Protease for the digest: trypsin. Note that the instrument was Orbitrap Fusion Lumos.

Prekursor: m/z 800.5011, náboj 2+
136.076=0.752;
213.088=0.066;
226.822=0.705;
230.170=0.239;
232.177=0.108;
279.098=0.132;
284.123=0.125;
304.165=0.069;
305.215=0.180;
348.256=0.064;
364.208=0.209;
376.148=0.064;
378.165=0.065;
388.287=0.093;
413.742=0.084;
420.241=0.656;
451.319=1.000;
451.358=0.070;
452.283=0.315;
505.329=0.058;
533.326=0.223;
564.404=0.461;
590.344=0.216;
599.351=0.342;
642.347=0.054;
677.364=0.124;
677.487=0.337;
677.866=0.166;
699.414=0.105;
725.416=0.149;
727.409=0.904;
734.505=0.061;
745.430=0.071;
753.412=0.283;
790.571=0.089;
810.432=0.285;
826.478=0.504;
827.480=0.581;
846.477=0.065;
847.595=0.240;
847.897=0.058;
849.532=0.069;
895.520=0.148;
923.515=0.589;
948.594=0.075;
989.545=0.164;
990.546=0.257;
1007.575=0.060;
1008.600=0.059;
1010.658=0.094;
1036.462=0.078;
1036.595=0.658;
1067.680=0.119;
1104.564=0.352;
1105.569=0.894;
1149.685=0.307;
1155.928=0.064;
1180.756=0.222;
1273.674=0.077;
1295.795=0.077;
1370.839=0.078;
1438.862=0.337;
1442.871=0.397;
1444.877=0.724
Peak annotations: 451.319: y1, 136.076: immonium Y, 1036.595: b7, 420.241: b1, 923.515: b6, 564.404: y2, 677.487: y3, 1149.685: b8, 810.432: b5, 753.412: b4, 847.595: y5, 533.326: b2, 1180.756: y8, 590.344: b3, 305.215: tag ion, 725.416: a4, 895.520: a6, 1067.680: y7, 1010.658: y6, 790.571: y4, 1008.600: a7, 505.329: a2
Peptide: (+304.21)-DLGYGLLLK(+304.21), probability 99%
PTMs: a TMTpro tag on the N-terminus and a TMTpro tag on K9; Chemical formula: C63[13C]14H128N12[15N]4O19; Calculated mass: 1598.9893 Da; Bond coverage: 8 of 8; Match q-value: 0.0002; Neutral mass: 1598.988 Da; Residues whose order the peaks leave open: none